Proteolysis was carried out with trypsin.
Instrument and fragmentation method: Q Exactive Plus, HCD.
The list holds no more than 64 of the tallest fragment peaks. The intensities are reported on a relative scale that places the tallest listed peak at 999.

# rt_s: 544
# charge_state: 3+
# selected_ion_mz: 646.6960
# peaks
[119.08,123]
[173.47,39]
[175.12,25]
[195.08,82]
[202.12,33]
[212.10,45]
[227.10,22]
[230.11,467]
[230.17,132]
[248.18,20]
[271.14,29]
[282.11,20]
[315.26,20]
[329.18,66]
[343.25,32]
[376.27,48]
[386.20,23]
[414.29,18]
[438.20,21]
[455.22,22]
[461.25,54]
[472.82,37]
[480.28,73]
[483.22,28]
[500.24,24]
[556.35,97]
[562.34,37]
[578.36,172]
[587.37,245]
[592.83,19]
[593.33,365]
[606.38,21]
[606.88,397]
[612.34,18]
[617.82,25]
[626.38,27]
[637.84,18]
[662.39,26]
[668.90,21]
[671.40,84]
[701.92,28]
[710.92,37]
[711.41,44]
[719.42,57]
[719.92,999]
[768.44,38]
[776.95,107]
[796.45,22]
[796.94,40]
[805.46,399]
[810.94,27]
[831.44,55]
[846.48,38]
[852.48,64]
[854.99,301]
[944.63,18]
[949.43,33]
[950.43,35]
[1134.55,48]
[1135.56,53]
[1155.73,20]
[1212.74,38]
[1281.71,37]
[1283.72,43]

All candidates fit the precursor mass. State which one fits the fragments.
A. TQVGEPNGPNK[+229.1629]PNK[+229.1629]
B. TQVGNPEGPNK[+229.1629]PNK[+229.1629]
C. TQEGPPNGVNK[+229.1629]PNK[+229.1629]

B, i.e. TQVGNPEGPNK[+229.1629]PNK[+229.1629].

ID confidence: 99%
Fragment annotation: y1 +K[+229.1629] = 376.27, y3 +PN = 587.37, y4 +K[+229.1629] = 944.63, y4++ = 472.82, y6 +PN = 1155.73, y6++ = 578.36, y7 +G = 1212.74, y7++ = 606.88, y8++ +E = 671.40, y9++ +P = 719.92, y10++ +N = 776.95, y11++ +G = 805.46, y12++ +V = 854.99, b2 +TQ = 230.11, b3 +V = 329.18, b4 +G = 386.20, b5 +N = 500.24, y8-H2O++ = 662.39, y9-H2O++ = 710.92, y9-NH3++ = 711.41, y11-H2O++ = 796.45, y11-NH3++ = 796.94, y12-NH3++ = 846.48, b2-H2O = 212.10, b5-NH3 = 483.22, a2 = 202.12, internal-PE = 227.10, internal-VGN = 271.14, internal-GPNK[+229.1629] = 626.38, internal-PEGPNK[+229.1629] = 852.48, cleaved tag = 230.17